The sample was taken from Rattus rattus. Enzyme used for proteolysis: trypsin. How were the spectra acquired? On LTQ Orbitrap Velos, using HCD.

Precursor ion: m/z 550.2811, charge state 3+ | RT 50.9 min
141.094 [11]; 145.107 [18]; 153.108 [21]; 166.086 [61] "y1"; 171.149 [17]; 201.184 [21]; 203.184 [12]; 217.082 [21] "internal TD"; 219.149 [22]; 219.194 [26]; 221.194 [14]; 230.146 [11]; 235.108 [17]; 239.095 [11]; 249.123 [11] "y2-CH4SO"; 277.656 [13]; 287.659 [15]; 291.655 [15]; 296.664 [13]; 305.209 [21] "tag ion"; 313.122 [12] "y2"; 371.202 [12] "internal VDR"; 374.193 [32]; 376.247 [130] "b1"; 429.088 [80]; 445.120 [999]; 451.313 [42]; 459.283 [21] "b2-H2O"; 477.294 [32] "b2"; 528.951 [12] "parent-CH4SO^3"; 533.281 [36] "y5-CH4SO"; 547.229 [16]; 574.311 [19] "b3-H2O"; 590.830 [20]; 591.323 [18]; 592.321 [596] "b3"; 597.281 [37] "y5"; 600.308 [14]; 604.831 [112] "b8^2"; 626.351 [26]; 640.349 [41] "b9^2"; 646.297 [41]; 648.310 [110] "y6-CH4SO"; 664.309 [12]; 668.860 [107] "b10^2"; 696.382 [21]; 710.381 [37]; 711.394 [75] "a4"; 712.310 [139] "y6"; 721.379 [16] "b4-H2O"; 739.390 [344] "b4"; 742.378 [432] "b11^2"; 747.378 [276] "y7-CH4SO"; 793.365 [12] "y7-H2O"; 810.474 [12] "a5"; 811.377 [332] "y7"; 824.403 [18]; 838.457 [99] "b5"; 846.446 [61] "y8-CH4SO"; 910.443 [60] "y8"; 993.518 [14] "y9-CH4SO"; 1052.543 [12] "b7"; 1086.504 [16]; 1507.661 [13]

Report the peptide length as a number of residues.
The peptide is 12 residues long.

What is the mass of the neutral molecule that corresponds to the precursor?
Mass (neutral) 1647.821 Da, computed as (m/z − 1.00728) × 3.

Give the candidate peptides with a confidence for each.
[+304.2054]-ATDFVVDRAGM[+15.9949]F, 99%

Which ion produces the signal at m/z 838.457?
The peak at m/z 838.457 belongs to b5, i.e. the first 5 residues (ATDFV), charge 1+.

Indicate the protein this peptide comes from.
Isocitrate dehydrogenase [NADP], mitochondrial (Idh2, P56574, Rattus norvegicus), residues 181 to 192.

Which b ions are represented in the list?
b1, b2, b3, b4, b5, b7, b8, b9, b10 and b11.

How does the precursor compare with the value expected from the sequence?
A theoretical m/z of 550.2817 puts the error at -1.1 ppm.